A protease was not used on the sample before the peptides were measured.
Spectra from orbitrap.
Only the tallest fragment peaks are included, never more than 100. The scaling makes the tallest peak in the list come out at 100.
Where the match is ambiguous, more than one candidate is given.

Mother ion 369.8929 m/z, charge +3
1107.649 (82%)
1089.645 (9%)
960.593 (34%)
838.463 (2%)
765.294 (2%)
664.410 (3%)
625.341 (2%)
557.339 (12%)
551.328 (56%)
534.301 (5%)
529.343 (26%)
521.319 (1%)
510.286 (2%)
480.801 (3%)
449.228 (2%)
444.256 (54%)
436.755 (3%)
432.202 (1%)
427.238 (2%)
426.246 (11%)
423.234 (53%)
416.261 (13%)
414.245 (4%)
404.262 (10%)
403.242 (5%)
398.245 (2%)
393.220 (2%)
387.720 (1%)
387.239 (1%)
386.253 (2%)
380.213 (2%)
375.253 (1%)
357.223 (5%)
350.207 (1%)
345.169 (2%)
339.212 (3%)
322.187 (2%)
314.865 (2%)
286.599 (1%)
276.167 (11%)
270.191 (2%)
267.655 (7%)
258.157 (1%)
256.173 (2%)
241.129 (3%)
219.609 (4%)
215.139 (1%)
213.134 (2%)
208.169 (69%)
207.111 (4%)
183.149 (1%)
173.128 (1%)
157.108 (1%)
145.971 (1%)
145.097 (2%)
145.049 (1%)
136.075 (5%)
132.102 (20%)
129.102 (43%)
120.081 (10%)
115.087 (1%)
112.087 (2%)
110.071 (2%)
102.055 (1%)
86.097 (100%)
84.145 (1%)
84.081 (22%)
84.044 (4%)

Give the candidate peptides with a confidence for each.
RLSSIKTRF, probability 0.99

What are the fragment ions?
mz,ion
86.097,immonium L/I
551.328,y4
444.256,b4
423.234,y3
529.343,a5
84.081,immonium K-NH3
416.261,a4
557.339,b5
276.167,y4++
426.246,b4-H2O
120.081,immonium F
267.655,y4-NH3++
357.223,b3
534.301,y4-NH3
339.212,b3-H2O
664.410,y5
270.191,b2
322.187,y2
112.087,immonium R-NH3
386.253,internal KTR
258.157,internal TR